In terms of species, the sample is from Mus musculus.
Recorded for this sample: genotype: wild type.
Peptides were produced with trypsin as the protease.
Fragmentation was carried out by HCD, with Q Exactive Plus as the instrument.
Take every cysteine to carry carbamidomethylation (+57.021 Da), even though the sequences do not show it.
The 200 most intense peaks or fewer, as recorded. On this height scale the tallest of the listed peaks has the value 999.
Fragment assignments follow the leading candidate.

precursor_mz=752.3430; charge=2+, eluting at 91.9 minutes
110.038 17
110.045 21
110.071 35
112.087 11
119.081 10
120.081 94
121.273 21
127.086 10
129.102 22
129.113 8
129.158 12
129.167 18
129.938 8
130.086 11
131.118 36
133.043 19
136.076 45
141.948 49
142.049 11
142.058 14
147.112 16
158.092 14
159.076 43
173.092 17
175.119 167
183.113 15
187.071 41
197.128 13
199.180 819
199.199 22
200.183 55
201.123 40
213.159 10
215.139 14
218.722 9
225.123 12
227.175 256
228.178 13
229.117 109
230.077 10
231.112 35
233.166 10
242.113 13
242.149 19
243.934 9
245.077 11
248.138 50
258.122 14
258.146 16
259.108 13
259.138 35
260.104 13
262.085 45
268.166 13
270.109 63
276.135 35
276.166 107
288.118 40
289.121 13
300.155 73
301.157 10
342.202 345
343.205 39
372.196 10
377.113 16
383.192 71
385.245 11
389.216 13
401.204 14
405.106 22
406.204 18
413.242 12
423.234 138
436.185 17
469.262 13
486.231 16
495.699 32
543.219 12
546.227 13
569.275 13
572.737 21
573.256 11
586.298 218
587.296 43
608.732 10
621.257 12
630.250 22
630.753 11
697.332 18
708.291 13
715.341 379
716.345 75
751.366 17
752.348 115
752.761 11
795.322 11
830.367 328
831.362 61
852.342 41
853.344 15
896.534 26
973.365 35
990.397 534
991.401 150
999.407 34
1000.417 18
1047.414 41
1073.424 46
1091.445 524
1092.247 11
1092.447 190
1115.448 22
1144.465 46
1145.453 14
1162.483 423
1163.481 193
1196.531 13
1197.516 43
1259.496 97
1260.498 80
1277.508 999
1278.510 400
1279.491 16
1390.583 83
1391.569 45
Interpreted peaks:
175.119 y1 +R
276.166 y2 +T
423.234 y3 +F
586.298 y4 +Y
715.341 y5 +E
830.367 y6 +D
990.397 y7 +C
495.699 y7^2
1091.445 y8 +T
546.227 y8^2
1162.483 y9 +A
1277.508 y10 +N[Deamidated]
1390.583 y11 +L
227.175 b2 +LL
342.202 b3 +N[Deamidated]
413.242 b4 +A
158.092 y1-17
259.138 y2-17
406.204 y3-17
569.275 y4-17
697.332 y5-18
973.365 y7-17
1144.465 y9-18
1145.453 y9-17
572.737 y9-18^2
1259.496 y10-18
630.250 y10-18^2
199.180 a2
385.245 a4
159.076 internal N[Deamidated]A-28
173.092 internal AT
187.071 internal N[Deamidated]A
201.123 internal LN[Deamidated]-28
229.117 internal LN[Deamidated]
245.077 internal DE
262.085 internal TC
270.109 internal N[Deamidated]AT-18
288.118 internal N[Deamidated]AT
300.155 internal LN[Deamidated]A
377.113 internal TCD
401.204 internal LN[Deamidated]AT
405.106 internal CDE
112.087 imm. R-17
120.081 imm. F
129.113 imm. R
133.043 imm. C(cam)
136.076 imm. Y
200.183 a2 13C
228.178 b2 13C
289.121 internal N[Deamidated]AT 13C
301.157 internal LN[Deamidated]A 13C
343.205 b3 13C
587.296 y4 13C
630.753 y10-18^2 13C
716.345 y5 13C
991.401 y7 13C
1092.447 y8 13C
1163.481 y9 13C
1260.498 y10-18 13C
1278.510 y10 13C
Candidate sequences:
- LLN[Deamidated]ATCDEYFTR | 99%
PTMs: deamidation on N3
Formula: C65H98N16O23S
Theoretical neutral mass: 1502.6711 Da
Mass error: +0.2 ppm
Share of listed intensity explained: 84%
Bond coverage: 11 of 11
Protein match: Solute carrier family 12 member 5 (Slc12a5, Q91V14)